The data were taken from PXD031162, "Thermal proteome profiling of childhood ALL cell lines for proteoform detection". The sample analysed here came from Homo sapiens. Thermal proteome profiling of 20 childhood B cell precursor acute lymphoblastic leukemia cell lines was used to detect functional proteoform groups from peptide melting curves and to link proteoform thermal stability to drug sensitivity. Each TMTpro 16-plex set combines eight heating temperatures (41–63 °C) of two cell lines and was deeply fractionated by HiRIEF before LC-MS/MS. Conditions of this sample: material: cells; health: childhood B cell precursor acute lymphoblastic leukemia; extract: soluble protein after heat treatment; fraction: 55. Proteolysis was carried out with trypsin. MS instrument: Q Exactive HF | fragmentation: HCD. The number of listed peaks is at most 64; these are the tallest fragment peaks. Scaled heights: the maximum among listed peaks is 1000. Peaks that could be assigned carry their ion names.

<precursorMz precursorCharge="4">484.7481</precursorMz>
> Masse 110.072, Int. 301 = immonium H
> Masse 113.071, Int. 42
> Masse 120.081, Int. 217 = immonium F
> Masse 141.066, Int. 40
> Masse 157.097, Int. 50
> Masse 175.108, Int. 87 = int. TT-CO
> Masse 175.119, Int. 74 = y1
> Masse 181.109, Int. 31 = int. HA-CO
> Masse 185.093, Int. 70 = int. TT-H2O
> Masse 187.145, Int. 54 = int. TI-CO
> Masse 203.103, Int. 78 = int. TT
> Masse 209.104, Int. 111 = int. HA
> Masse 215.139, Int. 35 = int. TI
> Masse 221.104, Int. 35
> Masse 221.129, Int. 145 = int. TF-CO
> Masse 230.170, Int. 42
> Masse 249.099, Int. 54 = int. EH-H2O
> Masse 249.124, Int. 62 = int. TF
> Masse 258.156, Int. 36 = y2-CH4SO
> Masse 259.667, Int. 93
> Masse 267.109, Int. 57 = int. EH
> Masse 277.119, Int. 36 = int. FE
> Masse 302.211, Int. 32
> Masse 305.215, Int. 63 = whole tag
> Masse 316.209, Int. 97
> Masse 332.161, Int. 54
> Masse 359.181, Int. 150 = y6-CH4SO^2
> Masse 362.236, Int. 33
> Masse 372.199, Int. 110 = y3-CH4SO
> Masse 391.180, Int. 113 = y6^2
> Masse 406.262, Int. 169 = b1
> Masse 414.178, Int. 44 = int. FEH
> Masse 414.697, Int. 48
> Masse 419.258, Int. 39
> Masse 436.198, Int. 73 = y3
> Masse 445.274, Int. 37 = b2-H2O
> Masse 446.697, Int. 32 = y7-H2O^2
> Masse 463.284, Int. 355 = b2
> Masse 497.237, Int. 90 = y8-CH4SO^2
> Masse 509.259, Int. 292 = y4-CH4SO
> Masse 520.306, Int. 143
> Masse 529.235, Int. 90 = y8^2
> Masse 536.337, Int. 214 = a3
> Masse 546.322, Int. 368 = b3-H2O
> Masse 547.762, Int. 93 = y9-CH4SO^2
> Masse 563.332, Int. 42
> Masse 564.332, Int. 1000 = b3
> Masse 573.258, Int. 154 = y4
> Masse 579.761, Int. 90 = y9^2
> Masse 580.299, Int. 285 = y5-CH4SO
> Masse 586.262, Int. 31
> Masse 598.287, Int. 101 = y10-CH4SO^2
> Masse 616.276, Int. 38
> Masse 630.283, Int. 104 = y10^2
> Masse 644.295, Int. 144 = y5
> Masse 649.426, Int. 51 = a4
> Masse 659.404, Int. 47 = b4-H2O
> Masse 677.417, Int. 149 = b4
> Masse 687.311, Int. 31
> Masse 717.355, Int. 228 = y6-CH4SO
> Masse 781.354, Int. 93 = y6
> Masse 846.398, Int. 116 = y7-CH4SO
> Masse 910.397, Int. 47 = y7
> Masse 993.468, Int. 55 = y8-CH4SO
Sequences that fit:
#1 [TMTpro]-TGTITTFEHAHNM[Oxidation]R (prob. 99%)
Precursor mass error: +2.0 ppm
Matched intensity: 88%
Backbone bonds with an ion: 12 of 13
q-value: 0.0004
Protein match: Elongation factor 2 (EEF2, P13639)
Position in protein: 482-495
Neutral mass: 1934.963 Da
Residues the ladder does not order: N12-M13